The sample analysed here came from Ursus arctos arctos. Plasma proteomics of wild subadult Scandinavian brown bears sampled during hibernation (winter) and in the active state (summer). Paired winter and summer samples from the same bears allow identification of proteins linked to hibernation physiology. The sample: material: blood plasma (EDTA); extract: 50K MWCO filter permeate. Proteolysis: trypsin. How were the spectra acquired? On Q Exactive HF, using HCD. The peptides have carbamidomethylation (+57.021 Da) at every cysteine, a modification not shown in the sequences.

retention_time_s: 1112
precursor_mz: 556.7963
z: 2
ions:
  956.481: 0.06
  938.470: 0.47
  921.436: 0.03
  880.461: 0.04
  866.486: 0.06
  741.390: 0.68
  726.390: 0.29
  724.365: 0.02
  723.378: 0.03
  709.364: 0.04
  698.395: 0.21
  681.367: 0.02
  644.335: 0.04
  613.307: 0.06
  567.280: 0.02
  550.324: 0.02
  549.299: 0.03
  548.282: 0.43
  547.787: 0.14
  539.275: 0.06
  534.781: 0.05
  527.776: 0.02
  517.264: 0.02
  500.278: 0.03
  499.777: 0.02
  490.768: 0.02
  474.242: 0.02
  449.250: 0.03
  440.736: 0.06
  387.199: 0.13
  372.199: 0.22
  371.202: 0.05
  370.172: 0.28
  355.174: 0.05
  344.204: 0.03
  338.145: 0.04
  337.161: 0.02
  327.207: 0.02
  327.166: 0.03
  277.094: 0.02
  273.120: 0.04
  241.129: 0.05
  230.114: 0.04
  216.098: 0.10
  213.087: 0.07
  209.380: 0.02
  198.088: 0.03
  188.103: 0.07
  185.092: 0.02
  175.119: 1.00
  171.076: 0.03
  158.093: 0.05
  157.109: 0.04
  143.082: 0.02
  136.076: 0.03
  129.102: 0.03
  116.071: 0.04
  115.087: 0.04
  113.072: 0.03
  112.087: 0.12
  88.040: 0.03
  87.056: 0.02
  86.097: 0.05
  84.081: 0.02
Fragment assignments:
86.097,imm. L/I
87.056,a1
88.040,imm. D
112.087,imm. R-NH3
157.109,y1-H2O
158.093,y1-NH3
175.119,y1
185.092,internal PS
188.103,a2
198.088,b2-H2O
213.087,internal PD
216.098,b2
273.120,y2-NH3
344.204,a3
355.174,b3-NH3
370.172,y3-NH3
371.202,y7^2
372.199,b3
387.199,y3
440.736,y8-NH3^2
449.250,y8^2
490.768,y9-H2O^2
499.777,y9^2
500.278,y4
547.787,prec-H2O^2
548.282,prec-NH3^2
567.280,internal PSGIPD
613.307,b6
644.335,y6
698.395,a7
709.364,b7-NH3
723.378,y7-H2O
724.365,y7-NH3
726.390,b7
741.390,y7
880.461,y8-NH3
921.436,b9-NH3
938.470,b9
Potential peptides:
1) NTRPSGIPDR (prob. 99%)
Modifications: none
Calculated mass: 1111.5734 Da
Bond coverage: 7 of 9
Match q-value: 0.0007
Precursor neutral mass: 1111.578 Da
Termini: one end was not made by the enzyme